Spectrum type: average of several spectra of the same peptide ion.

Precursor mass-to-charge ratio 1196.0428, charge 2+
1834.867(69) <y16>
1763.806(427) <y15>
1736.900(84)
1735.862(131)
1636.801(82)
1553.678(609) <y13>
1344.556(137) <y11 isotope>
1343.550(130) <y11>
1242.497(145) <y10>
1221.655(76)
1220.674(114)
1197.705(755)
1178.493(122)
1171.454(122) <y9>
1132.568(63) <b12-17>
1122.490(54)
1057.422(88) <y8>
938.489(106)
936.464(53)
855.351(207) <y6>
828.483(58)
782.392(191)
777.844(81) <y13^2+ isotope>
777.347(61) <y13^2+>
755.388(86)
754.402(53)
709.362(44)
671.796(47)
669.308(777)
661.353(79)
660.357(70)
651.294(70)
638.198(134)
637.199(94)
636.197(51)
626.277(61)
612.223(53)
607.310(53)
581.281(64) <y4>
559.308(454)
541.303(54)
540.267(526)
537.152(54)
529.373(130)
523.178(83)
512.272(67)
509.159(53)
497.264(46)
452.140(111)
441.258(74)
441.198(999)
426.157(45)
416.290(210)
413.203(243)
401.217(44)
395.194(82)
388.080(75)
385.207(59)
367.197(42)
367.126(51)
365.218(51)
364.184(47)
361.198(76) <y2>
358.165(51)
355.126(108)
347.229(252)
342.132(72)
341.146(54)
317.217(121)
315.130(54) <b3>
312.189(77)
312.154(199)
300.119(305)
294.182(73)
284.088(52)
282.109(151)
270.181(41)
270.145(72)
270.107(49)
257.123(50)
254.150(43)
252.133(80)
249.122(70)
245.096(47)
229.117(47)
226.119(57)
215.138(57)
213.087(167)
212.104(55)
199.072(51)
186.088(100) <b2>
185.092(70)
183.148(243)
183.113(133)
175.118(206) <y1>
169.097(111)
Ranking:
1. ANENGAAPLPLTANSDC[Carbamidomethyl]NGYWR [almost certain]
Calculated mass: 2390.0710 Da; Intensity explained: 21%; Residues the ladder does not order: A1-N2, N4-A6, P8-L9, P10-L11, S15-D16, C17-N18, G19-Y20

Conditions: This one is from Escherichia coli. Fragmented by HCD.